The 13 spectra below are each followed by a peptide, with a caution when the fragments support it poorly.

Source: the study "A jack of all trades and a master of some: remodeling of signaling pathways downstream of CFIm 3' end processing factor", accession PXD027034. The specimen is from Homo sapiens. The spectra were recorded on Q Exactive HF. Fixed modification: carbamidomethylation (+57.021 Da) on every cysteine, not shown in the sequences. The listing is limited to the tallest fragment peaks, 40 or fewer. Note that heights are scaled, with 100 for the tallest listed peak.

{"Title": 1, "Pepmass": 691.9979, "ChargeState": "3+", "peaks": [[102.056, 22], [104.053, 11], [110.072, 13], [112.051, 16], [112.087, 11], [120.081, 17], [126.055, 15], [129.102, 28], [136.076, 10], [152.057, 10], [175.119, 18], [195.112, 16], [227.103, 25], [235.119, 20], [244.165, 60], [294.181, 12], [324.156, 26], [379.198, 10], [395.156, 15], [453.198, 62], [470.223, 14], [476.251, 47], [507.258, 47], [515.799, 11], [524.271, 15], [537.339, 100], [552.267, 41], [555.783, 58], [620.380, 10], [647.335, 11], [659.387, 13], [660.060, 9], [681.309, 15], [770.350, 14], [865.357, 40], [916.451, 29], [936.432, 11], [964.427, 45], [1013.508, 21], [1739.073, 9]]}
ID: no confident match

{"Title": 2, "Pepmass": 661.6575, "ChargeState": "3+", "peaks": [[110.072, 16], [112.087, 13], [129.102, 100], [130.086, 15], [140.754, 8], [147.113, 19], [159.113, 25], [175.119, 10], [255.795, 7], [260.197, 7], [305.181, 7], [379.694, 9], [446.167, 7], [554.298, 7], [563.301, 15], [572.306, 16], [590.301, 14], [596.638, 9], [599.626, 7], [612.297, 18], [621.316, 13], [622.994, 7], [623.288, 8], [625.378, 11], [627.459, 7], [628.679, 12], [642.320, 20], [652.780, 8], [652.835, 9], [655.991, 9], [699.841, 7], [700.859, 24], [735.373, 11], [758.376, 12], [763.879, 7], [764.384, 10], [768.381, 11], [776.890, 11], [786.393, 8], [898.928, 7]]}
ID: no confident match

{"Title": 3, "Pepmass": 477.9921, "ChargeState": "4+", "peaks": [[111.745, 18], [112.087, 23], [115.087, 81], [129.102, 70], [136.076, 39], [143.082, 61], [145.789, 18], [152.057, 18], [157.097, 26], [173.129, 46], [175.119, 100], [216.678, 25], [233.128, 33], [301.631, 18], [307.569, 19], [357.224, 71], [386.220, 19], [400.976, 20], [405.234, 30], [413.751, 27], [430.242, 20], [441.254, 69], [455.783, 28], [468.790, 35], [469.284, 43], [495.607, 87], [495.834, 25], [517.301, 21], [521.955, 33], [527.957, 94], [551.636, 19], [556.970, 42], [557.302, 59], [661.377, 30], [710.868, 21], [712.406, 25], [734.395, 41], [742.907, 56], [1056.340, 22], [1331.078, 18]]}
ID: unidentified

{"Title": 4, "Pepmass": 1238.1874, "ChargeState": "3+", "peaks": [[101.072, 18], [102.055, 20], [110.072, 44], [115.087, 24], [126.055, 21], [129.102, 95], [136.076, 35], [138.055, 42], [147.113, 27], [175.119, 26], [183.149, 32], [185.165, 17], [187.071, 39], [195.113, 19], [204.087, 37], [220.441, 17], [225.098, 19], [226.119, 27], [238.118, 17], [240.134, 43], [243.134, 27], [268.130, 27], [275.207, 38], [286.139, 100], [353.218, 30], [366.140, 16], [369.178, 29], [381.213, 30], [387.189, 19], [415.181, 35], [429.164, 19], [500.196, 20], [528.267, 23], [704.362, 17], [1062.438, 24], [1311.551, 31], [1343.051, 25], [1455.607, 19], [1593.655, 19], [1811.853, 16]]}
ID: not identified

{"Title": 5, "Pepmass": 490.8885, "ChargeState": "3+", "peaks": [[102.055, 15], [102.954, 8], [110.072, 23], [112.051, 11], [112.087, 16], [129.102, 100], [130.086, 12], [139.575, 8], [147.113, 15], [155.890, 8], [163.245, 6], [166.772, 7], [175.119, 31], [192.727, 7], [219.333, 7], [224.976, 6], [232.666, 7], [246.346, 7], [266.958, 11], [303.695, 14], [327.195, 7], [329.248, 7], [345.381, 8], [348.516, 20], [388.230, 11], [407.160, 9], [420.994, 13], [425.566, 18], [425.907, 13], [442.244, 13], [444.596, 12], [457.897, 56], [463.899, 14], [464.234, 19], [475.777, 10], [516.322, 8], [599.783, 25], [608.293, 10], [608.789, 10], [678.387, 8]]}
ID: no peptide assigned

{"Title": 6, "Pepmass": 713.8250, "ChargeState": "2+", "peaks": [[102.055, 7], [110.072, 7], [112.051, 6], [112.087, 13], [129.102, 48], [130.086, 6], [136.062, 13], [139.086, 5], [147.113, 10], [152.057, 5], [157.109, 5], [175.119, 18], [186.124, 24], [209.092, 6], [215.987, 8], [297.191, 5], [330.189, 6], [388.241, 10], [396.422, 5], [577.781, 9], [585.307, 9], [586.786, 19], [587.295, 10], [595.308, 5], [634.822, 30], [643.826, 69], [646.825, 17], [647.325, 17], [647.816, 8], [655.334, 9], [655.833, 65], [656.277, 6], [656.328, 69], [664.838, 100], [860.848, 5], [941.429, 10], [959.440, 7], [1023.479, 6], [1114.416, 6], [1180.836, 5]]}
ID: unassigned

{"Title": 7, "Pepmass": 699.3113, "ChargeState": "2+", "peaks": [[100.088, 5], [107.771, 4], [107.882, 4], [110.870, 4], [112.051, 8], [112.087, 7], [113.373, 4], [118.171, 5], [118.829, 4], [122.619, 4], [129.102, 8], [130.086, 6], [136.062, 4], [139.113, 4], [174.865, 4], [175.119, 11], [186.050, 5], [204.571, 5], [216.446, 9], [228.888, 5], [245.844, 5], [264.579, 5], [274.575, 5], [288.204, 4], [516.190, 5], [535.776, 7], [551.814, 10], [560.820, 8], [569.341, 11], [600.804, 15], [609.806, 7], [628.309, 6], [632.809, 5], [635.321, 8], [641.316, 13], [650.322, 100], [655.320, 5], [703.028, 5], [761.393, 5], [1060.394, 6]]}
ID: unassigned

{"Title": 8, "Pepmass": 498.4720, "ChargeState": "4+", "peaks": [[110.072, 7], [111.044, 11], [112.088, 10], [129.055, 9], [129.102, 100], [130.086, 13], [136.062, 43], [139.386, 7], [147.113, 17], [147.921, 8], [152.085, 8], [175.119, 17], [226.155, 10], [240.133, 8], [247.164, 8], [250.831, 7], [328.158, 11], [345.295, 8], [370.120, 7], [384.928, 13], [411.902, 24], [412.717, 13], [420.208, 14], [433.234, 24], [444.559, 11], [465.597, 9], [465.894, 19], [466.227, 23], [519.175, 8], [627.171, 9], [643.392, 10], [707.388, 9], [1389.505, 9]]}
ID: unidentified

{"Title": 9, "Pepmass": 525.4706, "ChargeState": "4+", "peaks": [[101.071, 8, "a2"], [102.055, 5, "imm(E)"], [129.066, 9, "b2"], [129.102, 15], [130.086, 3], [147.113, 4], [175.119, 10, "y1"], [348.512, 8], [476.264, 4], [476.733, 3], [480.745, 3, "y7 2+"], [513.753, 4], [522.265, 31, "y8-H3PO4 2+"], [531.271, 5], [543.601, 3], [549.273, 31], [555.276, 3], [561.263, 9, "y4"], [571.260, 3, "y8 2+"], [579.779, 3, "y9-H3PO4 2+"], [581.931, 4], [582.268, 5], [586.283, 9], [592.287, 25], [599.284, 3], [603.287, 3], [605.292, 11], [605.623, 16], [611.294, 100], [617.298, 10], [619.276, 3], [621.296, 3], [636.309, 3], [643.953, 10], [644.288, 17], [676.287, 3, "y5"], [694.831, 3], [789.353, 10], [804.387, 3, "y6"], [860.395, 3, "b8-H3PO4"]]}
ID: AGET(ph)RFTDT(ph)RKDEQER, fair / AGETRFT(ph)DT(ph)RKDEQER, speculative
The fragments leave the site open.
Species: Homo sapiens

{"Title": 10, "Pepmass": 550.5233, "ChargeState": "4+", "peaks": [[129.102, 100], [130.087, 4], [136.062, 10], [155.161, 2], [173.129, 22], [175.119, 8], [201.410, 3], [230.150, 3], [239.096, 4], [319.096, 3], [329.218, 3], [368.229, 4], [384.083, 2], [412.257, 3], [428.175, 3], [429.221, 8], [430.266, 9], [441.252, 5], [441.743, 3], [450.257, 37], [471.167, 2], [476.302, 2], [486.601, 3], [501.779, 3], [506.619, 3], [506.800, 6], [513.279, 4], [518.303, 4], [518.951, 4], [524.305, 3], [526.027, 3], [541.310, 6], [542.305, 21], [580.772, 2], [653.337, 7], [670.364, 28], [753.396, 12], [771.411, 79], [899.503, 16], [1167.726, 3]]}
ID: unidentified

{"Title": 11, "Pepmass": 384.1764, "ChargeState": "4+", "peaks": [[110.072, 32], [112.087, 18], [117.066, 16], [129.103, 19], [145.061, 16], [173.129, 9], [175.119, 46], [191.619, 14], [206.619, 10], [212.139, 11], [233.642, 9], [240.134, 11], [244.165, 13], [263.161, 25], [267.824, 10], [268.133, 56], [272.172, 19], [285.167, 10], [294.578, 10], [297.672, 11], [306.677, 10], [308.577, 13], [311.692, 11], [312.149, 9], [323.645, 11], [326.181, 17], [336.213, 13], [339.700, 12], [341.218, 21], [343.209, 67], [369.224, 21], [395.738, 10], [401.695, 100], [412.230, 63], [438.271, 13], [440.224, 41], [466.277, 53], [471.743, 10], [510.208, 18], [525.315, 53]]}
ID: unassigned

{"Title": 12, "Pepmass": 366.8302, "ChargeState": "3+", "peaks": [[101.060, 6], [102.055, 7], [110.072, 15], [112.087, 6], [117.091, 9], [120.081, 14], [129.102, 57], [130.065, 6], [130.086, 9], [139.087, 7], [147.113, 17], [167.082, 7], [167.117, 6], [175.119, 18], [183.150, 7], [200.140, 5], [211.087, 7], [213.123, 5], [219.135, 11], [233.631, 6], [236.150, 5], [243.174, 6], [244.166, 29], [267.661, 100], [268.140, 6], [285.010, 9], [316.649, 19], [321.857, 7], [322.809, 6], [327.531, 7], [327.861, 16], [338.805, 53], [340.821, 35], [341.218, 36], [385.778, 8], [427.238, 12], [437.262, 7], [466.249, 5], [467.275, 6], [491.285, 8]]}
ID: not identified

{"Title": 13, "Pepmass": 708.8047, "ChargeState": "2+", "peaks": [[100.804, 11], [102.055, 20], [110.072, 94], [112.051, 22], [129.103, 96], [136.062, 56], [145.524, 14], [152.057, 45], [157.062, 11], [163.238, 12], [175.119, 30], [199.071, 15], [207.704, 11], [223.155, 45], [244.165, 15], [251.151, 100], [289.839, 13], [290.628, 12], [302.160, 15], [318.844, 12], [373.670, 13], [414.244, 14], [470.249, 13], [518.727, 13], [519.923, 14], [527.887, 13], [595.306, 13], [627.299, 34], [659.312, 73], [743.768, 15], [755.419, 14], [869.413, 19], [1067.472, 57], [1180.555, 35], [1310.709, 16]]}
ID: unassigned